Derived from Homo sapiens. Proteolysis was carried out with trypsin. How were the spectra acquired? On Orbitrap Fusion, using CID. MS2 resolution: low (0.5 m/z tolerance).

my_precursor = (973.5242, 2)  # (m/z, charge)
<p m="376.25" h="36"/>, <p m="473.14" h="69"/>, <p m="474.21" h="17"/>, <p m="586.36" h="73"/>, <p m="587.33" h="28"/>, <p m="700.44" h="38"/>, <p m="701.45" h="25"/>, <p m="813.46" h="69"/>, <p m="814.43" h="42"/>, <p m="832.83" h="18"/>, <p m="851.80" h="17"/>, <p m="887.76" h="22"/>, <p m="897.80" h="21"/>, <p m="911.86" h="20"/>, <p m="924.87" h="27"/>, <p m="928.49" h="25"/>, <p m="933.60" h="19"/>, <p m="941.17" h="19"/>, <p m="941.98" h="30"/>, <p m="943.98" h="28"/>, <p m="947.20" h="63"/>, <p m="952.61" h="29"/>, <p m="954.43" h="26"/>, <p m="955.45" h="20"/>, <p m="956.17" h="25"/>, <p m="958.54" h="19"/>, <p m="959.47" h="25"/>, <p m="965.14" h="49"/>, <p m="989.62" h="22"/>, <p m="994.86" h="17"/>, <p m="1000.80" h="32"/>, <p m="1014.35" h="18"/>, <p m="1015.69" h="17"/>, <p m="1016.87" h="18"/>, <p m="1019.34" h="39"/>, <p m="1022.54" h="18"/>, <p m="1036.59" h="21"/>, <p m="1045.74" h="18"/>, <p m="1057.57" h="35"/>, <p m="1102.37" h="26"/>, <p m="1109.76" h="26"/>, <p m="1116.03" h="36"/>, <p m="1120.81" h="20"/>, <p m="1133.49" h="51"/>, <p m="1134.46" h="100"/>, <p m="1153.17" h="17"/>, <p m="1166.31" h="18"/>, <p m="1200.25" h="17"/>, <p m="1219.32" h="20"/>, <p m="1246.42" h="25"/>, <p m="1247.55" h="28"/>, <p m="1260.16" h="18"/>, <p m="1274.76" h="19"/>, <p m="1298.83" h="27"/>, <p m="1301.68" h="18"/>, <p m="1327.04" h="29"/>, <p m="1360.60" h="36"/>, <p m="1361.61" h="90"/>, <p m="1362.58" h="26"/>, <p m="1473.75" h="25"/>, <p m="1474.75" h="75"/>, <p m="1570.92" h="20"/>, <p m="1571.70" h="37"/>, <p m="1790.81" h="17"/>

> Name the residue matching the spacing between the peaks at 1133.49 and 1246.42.
Between the peaks lies a gap of 112.93, matching leucine or isoleucine (L/I), for which the residue mass is 113.08.

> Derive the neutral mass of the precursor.
1945.034 Da; that is (m/z − 1.00728) times 2.

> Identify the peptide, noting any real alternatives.
(tmt)-AGDISC(cam)NADINPLK(tmt)
Certainty: 99%

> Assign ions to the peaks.
376.25 -> y1 | 473.14 -> b3 | 474.21 -> b3 isotope | 586.36 -> y3 | 587.33 -> y3 isotope | 700.44 -> y4 | 813.46 -> y5 | 814.43 -> y5 isotope | 928.49 -> y6 | 1133.49 -> b9 | 1246.42 -> b10 | 1360.60 -> y10 or b11 | 1473.75 -> y11

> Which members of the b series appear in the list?
b3, b9 and b10.

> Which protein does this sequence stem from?
Integrin alpha-2 (ITGA2, P17301), residues 1014 to 1027.